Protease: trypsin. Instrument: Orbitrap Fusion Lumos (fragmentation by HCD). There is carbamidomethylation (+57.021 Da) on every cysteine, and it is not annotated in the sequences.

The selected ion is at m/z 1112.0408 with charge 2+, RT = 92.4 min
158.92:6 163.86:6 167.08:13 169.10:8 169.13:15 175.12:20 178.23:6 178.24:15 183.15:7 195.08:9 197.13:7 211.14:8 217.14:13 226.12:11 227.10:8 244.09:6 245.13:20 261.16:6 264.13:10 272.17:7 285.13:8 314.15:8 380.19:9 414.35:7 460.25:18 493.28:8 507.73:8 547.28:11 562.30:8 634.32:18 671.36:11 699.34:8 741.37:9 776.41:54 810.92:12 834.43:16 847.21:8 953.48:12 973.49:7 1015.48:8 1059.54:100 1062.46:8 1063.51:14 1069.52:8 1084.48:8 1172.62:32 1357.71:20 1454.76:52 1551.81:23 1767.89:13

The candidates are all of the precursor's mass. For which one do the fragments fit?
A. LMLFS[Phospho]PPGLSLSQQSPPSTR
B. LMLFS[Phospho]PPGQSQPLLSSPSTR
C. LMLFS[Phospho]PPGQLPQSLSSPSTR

C. Matched b and y ion counts: 7 for A, 10 for B and 12 for C.

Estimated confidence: highly likely
Ions assigned: 175.12 (y1); 460.25 (y4); 547.28 (y5); 634.32 (y6); 834.43 (y8); 1059.54 (y10); 1172.62 (y11); 1357.71 (y13); 1454.76 (y14); 1551.81 (y15); 776.41 (y15 2+); 245.13 (b2); 810.92 (y16-H3PO4 2+); 1767.89 (y17-H3PO4); 671.36 (b6-H3PO4); 953.48 (b9-H3PO4); 217.14 (a2); 183.15 (int LP-CO); 211.14 (int LP); 226.12 (int PQ); 261.16 (int LF); 380.19 (int PPGQ); 493.28 (int PPGQL)